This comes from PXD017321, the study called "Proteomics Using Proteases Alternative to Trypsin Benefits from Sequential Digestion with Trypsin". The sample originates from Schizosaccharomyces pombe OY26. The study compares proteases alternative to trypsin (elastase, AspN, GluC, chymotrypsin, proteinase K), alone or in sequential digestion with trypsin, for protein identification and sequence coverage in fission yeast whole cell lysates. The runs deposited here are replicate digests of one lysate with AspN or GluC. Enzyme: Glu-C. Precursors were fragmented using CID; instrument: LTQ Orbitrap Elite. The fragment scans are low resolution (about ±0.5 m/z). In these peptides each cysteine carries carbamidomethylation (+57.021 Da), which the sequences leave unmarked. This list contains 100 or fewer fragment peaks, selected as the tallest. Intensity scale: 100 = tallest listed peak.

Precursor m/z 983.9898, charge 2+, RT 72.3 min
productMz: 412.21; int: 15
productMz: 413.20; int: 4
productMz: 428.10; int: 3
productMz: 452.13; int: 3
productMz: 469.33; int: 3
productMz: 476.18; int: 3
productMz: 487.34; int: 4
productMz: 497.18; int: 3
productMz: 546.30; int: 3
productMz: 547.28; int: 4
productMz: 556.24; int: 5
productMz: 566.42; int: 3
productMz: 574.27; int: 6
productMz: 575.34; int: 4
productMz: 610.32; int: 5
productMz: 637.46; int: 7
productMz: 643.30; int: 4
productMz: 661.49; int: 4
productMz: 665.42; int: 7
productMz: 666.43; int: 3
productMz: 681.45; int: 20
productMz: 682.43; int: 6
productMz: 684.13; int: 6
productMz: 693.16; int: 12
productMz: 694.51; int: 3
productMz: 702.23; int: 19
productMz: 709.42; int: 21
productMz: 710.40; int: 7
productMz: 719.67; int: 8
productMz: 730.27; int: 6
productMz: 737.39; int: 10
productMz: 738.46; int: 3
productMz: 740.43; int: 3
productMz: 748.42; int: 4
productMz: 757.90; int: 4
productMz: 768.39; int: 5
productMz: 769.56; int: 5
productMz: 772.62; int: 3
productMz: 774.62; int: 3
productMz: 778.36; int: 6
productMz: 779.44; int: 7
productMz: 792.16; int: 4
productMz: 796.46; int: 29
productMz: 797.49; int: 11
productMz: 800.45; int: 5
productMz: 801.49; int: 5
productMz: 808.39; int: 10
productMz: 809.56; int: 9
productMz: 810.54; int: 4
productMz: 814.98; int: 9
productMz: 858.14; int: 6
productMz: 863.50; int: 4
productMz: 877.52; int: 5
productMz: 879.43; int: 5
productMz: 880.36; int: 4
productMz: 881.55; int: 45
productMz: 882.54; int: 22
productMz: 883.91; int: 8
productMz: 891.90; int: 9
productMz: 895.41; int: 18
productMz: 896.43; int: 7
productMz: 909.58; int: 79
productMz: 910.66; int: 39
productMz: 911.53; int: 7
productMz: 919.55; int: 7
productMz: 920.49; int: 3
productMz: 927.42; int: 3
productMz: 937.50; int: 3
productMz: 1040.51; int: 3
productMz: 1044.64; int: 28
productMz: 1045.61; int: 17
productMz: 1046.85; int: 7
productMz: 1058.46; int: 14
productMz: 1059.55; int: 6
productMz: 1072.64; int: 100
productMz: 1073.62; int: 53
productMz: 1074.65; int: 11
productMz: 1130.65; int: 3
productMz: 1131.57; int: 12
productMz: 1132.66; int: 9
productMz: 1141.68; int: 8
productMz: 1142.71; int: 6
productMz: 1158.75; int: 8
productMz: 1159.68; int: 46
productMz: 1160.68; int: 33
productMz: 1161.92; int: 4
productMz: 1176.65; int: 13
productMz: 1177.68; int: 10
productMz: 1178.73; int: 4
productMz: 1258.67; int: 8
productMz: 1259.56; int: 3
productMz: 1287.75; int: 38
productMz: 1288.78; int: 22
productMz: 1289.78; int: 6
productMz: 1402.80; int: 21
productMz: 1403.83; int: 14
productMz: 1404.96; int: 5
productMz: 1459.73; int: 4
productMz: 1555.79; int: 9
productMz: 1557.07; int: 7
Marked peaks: y8 808.39, y9 +S 895.41, y10 +Y 1058.46, y12 +SI 1258.67, y15 +PTV 1555.79, y17++ +AR 891.90, b4 412.21, b6 +PT 610.32, b7 +V 709.42, b8 +S 796.46, b9 +I 909.58, b10 +Y 1072.64, b11 +S 1159.68, b12 +K 1287.75, b13 +D 1402.80, b14 +G 1459.73, y6-H2O 547.28, y10-H2O 1040.51, b8-NH3 779.44, b11-H2O 1141.68, a7 681.45, a8 768.39, a9 881.55, a10 1044.64, b4 13C 413.20, b7 13C 710.40, b8 13C 797.49, y9 13C 896.43, b9 13C 910.66, y10 13C 1059.55, b10 13C 1073.62, b11 13C 1160.68, y12 13C 1259.56, b12 13C 1288.78, b13 13C 1403.83
Putative IDs:
* (+42.01)-AAARPTVSIYSKDGSVSSE (high, 99%)
Molecular formula: C83H135N23O32
Calculated mass: 1965.9643 Da
Mass error: +0.4 ppm
Matched intensity: 65%
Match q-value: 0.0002
Measured neutral mass: 1965.965 Da